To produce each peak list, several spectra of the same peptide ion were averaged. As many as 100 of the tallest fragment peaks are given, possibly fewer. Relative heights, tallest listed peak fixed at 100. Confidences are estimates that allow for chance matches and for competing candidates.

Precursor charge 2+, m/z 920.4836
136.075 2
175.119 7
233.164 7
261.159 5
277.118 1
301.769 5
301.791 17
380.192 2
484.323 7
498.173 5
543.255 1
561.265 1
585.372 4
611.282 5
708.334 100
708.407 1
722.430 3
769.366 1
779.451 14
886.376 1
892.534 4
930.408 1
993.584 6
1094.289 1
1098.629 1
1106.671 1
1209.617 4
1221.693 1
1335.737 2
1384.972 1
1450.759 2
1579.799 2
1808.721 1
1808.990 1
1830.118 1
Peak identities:
- y1+ +R, 175.119
- y4+ +PLV, 484.323
- y5+ +T, 585.372
- y6+ +H, 722.430
- y7+ +G, 779.451
- y8+ +I, 892.534
- y9+ +T, 993.584
- y10+ +L, 1106.671
- y11+ +S[+27.9949], 1221.693
- y12+ +N, 1335.737
- y13+ +D, 1450.759
- y14+ +E, 1579.799
- b2+ +IF, 261.159
- b8-H2O+, 930.408
- a2+, 233.164
Proposed peptide: IFEDNS[+27.9949]LTIGHTPLVR (99%)
Elemental formula: C82H130N22O26
Calculated monoisotopic mass: 1838.9527 Da
Backbone bonds with an ion: 12 of 15
Taxon: Escherichia coli

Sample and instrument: organism=Escherichia coli. Fragmentation was carried out by HCD.